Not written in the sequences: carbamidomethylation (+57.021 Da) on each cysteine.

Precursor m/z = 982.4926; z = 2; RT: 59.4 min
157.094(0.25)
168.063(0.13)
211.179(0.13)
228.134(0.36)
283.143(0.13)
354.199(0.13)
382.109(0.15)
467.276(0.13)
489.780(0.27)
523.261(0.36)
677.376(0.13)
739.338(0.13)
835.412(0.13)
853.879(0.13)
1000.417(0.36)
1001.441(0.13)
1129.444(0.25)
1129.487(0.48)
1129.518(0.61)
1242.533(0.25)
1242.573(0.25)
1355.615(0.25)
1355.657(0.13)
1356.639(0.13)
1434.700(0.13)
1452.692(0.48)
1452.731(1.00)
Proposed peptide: GVAIGNPLLEFNTDFNSR [very high, 99%]
Modifications: none; Chemical formula: C87H134N24O28; Precursor error: -4.7 ppm; Bond coverage: 8 of 17; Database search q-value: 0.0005; Residues whose order the peaks leave open: G1-V2, I4-N6, E10-N12, T13-D14, F15-R18
Assignments: b2 157.094; b3 228.134; y4 523.261; y6 739.338; y9 1129.487; y10 1242.573; y11 1355.657; y11 13C 1356.639; y12-H2O 1434.700; y12 1452.692

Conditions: The sample analysed here came from Vitis vinifera. Proteins were digested with trypsin. Spectra from TripleTOF 6600.